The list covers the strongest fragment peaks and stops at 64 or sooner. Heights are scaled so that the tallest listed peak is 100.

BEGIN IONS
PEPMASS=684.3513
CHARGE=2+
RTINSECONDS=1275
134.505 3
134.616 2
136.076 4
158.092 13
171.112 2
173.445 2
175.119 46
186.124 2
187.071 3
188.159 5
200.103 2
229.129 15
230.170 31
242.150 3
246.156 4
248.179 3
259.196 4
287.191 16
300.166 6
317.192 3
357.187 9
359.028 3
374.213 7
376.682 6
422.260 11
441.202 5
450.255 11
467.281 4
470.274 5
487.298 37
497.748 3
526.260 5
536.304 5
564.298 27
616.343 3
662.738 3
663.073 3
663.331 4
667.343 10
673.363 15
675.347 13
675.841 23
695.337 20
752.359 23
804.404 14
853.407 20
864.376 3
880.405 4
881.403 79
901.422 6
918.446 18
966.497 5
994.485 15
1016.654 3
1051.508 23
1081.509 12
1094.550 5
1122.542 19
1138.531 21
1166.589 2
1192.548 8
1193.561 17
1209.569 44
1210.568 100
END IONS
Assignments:
m/z 881.40: b6+
m/z 175.12: y1+
m/z 487.30: y5+
m/z 230.17: intact tag
m/z 564.30: b3+
m/z 675.84: precursor-NH3++
m/z 1051.51: b8+
m/z 752.36: b5+
m/z 695.34: b4+
m/z 853.41: a6+
m/z 1122.54: b9+
m/z 918.45: y9+
m/z 287.19: b1+
m/z 673.36: y7+
m/z 229.13: y2-NH3+
m/z 994.49: b7+
m/z 804.40: y8+
m/z 675.35: precursor-H2O++
m/z 158.09: y1-NH3+
m/z 1081.51: y10+
m/z 422.26: a2+
m/z 450.26: b2+
m/z 667.34: a4+
m/z 357.19: y4-NH3+
m/z 374.21: y4+
m/z 300.17: y3-NH3+
m/z 901.42: y9-NH3+
m/z 1094.55: a9+
m/z 536.30: a3+
m/z 470.27: y5-NH3+
m/z 966.50: a7+
m/z 136.08: Imm-Y
m/z 259.20: a1+
m/z 246.16: y2+
m/z 317.19: y3+
m/z 187.07: int GE
m/z 616.34: y6+
m/z 242.15: int LGA
m/z 864.38: b6-NH3+
m/z 171.11: int LG
m/z 200.10: int GAA
Suggested sequence: [TMT6plex]-GYNMGELGAAR
Estimated probability: 99%
Modified residues: a TMT 6/10/11-plex tag on the N-terminus
Chemical formula: C55[13C]4H95N16[15N]O18S
Error: +1.0 ppm
Intensity explained: 70%
Bonds covered: 10 of 10
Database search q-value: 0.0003
Neutral mass: 1366.688 Da
Order not fixed by the main ion series: none

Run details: Species of origin: Arabidopsis thaliana. enzyme=trypsin. The measurements used Q Exactive as the mass spectrometer and HCD for fragmentation.